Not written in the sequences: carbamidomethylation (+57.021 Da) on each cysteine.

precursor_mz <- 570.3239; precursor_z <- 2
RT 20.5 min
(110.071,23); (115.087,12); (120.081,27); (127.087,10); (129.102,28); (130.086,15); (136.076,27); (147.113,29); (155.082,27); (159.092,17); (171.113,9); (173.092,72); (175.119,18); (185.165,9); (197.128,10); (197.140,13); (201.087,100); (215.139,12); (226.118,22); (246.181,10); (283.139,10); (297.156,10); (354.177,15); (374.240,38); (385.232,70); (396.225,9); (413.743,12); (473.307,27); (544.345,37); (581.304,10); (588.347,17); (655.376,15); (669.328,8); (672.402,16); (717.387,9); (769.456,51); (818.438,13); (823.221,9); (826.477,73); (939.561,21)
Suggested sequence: AELGPQAVGAVK [0.99]
Mods: none
Error: -1.2 ppm
Explained intensity: 76%
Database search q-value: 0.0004
Source protein: Secretoglobin family 3A member 1 (SCGB3A1, Q96QR1)
Protein positions: 80-91
Species: Homo sapiens
Observed mass: 1138.633 Da
Termini: one end was not made by the enzyme
Order taken from the database: A1-E2, G9-A10
Annotation:
127.087,GP-CO internal
129.102,y1-H2O
130.086,y1-NH3
147.113,y1
155.082,GP internal
171.113,LG internal
173.092,a2
201.087,b2
226.118,PQ internal
246.181,y2
283.139,GPQ internal
297.156,PQA internal
354.177,GPQA internal
374.240,y4
385.232,y8++
396.225,LGPQ internal
413.743,y9++
473.307,y5
544.345,y6
655.376,y7-NH3
672.402,y7
769.456,y8
826.477,y9
939.561,y10

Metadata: Taxonomy: Homo sapiens. Conditions of this sample: material: sputum. The sample was digested using trypsin. Instrument: Q Exactive HF.